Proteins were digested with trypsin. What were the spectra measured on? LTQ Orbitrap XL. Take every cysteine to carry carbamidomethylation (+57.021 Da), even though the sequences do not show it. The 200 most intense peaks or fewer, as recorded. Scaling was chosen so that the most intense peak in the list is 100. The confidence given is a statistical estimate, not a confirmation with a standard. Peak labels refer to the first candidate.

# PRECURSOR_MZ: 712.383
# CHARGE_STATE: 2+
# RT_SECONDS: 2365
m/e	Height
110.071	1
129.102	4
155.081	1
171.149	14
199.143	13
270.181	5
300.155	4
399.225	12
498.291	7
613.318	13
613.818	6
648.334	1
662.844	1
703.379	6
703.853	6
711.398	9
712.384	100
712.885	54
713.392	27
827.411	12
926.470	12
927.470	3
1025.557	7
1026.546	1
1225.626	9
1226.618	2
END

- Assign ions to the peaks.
  y7 at 827.41, y8 at 926.47, y11 at 1225.63, y11++ at 613.32, y12++ at 662.84, b2 at 199.14, b3 at 270.18, b4 at 399.23, b5 at 498.29, b10 at 1025.56, y1-H2O at 129.10, a2 at 171.15, prec-H2O++ at 703.38, prec++ at 712.38, int. VAE at 300.16, imm. H at 110.07, y11++ iso1 at 613.82, prec++ iso1 at 712.89, prec++ iso2 at 713.39, y8 iso1 at 927.47

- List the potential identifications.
  VVAEVVSQGRHDK [high, 99%]